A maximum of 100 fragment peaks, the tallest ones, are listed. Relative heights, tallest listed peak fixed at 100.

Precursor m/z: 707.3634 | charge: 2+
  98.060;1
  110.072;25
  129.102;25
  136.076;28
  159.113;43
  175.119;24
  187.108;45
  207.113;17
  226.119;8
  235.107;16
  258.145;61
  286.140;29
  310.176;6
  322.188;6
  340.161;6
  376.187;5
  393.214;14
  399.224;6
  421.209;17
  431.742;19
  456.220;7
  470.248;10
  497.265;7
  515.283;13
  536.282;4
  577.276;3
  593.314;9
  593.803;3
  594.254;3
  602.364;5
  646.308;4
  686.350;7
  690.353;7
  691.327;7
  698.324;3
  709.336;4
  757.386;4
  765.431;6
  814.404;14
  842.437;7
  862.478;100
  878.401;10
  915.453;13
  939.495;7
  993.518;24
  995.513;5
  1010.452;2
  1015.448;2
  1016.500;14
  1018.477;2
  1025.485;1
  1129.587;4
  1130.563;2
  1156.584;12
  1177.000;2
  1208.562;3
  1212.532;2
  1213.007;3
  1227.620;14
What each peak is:
175.12: y1
602.36: y5
765.43: y6
862.48: y7
431.74: y7(2+)
993.52: y8
497.27: y8(2+)
1156.58: y9
1227.62: y10
187.11: b2
258.15: b3
421.21: b4
159.11: a2
393.21: a4
207.11: internal AY-CO
235.11: internal AY
136.08: immonium Y
Proposed peptides: {"SVAYMPYAEVKR": "99%"}
Formula: C64H100N16O18S; Monoisotopic mass: 1412.7122 Da; Intensity explained: 61%; Backbone bonds with an ion: 7 of 11; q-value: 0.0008; Protein: Nuclear receptor co-repressor 1 (Ncor1, Q3UV08); Residues: 611-622; Neutral mass: 1412.712 Da; Residues whose order the peaks leave open: S1-V2, A8-K11

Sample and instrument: The sample is from Mus musculus. Sample conditions: material: nuclear extract; extract: GFP-trap immunoprecipitate. Cleavage enzyme: trypsin. Fragmentation: HCD; instrument: Q Exactive HF-X.